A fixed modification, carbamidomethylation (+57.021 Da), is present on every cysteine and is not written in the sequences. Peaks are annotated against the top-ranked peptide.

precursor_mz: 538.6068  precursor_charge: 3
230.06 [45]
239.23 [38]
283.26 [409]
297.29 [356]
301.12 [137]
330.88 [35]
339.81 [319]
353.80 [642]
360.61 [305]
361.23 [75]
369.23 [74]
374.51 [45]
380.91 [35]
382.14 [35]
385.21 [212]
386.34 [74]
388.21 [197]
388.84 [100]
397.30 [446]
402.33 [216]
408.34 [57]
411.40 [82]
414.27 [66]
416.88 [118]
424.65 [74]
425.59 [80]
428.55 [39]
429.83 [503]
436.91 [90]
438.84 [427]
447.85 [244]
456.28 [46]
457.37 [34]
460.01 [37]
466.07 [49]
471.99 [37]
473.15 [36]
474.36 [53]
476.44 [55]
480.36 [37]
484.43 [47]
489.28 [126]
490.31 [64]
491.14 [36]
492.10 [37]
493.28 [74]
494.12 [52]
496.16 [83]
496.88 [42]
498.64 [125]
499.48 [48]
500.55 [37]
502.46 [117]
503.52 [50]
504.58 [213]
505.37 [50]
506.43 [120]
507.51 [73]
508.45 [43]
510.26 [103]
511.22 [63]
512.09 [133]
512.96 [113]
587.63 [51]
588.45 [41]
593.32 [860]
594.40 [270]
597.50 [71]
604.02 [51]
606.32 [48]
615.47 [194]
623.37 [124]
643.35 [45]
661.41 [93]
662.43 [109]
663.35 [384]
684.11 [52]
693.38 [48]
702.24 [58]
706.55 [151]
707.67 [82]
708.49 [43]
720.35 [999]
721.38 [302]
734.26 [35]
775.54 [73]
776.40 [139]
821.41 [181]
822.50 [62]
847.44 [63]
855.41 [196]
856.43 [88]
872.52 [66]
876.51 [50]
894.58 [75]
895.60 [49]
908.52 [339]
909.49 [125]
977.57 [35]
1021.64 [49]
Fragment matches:
| m/z | ion |
|---|---|
| 623.37 | y5 |
| 720.35 | y6 +P |
| 821.41 | y7 +T |
| 411.40 | y7++ |
| 908.52 | y8 +S |
| 615.47 | y11++ +AHL |
| 385.21 | b3 +LRD |
| 456.28 | b4 +A |
| 593.32 | b5 +H |
| 297.29 | b5++ |
| 706.55 | b6 +L |
| 353.80 | b6++ |
| 397.30 | b7++ +S |
| 894.58 | b8 +T |
| 447.85 | b8++ |
| 496.16 | b9++ +P |
| 402.33 | y7-H2O++ |
| 502.46 | y9-H2O++ |
| 776.40 | b7-NH3 |
| 388.21 | b7-H2O++ |
| 876.51 | b8-H2O |
| 438.84 | b8-H2O++ |
| 360.61 | b10+++ or y6++ |
| 386.34 | b3 isotope |
| 594.40 | b5 isotope |
| 707.67 | b6 isotope |
| 721.38 | y6 isotope |
| 822.50 | y7 isotope |
| 895.60 | b8 isotope |
| 909.49 | y8 isotope |
Ranking: {"LRDAHLSTPSQCTK": "99%"}
Modifications: only the fixed ones; Calculated monoisotopic mass: 1612.7991 Da; Measured neutral mass: 1612.799 Da; Stretches of unproven order: L1-D3, S10-K14

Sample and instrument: The study's record names Mus musculus and Rattus norvegicus. Multi-epitope affinity purifications with many antibodies against synaptic proteins, using solubilized mouse brain membranes, were analysed by label-free MS to map trans-synaptic protein networks; IgG and target-knockout APs serve as negative controls. Knockdown of the tetraspanin T178B in cultured neurons tested its role in the Neurexin-T178-PTPR core module. Sample conditions: material: brain membrane fraction; treatment: affinity purification with anti-TAFA1; method: Orbitrap Elite, CID top10. The digest was prepared with trypsin. These are CID spectra. Expect fragment mass errors of up to 0.5 m/z.